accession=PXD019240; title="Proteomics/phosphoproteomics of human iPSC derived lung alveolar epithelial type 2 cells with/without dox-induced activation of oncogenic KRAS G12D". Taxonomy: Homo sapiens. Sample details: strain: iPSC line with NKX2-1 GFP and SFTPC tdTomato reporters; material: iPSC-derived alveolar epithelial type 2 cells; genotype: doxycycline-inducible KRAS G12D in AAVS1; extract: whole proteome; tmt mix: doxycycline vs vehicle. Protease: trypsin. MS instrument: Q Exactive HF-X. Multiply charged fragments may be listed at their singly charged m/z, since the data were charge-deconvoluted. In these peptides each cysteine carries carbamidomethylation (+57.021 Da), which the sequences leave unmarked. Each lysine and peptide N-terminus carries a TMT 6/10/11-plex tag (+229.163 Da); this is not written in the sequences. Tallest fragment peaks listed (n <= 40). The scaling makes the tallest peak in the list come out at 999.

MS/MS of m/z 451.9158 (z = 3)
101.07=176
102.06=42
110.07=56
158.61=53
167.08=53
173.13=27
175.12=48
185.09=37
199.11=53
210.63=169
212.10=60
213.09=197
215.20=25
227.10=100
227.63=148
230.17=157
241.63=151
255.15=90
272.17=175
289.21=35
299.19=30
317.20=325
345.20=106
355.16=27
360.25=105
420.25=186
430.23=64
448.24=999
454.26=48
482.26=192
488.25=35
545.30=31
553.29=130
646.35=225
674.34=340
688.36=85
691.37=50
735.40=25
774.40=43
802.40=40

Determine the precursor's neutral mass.
Taking the proton mass 1.00728 off the m/z and then multiplying by 3 gives 1352.726 Da.

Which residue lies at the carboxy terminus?
It is arginine (R).

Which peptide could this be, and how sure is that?
1) DHAISLSEPR (prob. 0.99)

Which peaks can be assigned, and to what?
y1 +R 175.12 | y2 +P 272.17 | y4 +SE 488.25 | y6 +SL 688.36 | b1 +D 345.20 | b2 +H 482.26 | b2^2+ 241.63 | b3 +A 553.29 | y2-NH3 255.15 | b5-H2O 735.40 | a1 317.20 | a2 454.26 | E immonium 102.06 | H immonium 110.07 | intact tag 230.17

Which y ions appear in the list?
y1, y2, y4 and y6.

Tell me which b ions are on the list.
b1, b2 and b3.

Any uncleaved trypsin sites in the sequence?
No site was missed.

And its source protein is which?
Protein PRRC2C (PRRC2C, Q9Y520), residues 795 to 804.